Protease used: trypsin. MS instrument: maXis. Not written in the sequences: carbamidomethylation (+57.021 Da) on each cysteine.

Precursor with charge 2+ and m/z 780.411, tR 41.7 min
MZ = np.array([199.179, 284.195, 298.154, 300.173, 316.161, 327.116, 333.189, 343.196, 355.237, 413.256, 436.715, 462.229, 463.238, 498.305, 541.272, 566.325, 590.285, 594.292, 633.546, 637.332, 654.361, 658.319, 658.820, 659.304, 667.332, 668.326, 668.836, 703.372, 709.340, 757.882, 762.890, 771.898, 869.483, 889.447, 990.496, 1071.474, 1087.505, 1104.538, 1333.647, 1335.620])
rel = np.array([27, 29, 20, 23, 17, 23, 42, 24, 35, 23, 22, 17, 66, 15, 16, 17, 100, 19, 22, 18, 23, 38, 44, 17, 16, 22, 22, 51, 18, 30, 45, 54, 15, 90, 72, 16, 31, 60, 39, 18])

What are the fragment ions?
333.189	y3
462.229	y4
590.285	y5
703.372	y6
889.447	y7
990.496	y8
1104.538	y9
1333.647	y12
667.332	y12^2+
284.195	b3
355.237	b4
316.161	y3-NH3
436.715	y7-NH3^2+
1087.505	y9-NH3
594.292	y10-H2O^2+
658.319	y12-H2O^2+
658.820	y12-NH3^2+
199.179	a2
771.898	precursor-NH3^2+
343.196	internal-IGAT

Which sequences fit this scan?
1) LIGATNTWLQEASR (confidence 99%)

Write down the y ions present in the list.
y3, y4, y5, y6, y7, y8, y9 and y12.

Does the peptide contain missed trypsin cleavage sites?
Missed cleavages: none.

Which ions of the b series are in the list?
b3 and b4.